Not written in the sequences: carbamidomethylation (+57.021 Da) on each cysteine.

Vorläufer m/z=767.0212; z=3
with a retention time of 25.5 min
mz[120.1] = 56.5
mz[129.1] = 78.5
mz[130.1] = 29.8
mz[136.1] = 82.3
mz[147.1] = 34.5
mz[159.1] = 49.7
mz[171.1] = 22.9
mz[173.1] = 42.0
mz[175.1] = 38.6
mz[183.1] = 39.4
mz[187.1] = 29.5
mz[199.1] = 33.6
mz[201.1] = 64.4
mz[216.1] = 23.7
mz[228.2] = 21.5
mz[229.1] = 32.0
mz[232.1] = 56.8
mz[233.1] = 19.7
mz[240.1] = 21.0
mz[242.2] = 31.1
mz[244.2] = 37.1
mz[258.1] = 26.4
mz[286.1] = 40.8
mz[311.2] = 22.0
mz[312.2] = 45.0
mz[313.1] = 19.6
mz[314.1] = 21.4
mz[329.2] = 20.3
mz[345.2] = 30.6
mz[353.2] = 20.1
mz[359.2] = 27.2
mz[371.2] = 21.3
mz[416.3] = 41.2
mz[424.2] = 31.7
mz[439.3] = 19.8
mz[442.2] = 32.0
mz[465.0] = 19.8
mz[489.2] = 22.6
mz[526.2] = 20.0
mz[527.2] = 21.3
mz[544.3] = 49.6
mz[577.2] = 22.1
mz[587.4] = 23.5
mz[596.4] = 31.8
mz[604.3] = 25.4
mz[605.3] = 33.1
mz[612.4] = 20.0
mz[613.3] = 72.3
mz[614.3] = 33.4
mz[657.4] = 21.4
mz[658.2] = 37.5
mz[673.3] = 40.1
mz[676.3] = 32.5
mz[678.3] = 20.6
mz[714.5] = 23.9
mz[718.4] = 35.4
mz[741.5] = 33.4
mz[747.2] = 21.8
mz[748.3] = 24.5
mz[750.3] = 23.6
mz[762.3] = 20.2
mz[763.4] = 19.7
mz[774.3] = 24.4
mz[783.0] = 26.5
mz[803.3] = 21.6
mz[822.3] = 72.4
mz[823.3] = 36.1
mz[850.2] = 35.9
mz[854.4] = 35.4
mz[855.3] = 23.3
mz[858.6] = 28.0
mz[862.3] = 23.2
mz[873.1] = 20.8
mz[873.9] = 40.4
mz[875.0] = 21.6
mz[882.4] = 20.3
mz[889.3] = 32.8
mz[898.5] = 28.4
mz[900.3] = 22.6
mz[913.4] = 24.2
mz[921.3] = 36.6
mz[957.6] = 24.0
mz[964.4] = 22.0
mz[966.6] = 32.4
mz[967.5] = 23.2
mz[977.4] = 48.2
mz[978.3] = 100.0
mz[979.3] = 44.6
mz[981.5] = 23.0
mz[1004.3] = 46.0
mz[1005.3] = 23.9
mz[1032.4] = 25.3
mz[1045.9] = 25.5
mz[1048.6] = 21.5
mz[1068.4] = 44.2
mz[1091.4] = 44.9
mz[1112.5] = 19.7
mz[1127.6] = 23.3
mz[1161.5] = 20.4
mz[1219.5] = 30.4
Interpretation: ATGEAFVQFESQDDTEQALGR [confident, 99%]
PTMs: none
Calculated mass: 2298.0400 Da
Mass error: +0.8 ppm
Share of listed intensity explained: 21%
Cleavages seen: 14 of 20
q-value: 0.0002
Observed mass: 2298.042 Da
Peak annotations: b18++ = 978.3; y2 = 232.1; imm F = 120.1; y5 = 544.3; b2 = 173.1; y4 = 416.3; y6 = 673.3; y1 = 175.1; y8 = 889.3; b7 = 676.3; y3 = 345.2; y11 = 1219.5; b4 = 359.2; y13++ = 748.3; y7 = 774.3; b6 = 577.2; y5-NH3 = 527.2

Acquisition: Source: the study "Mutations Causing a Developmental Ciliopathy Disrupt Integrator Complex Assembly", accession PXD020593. The study's record names Drosophila melanogaster and Homo sapiens. The sample: strain: S2. Digestion was done with trypsin. Run on Orbitrap Fusion. MS2 resolution: low (0.5 m/z tolerance).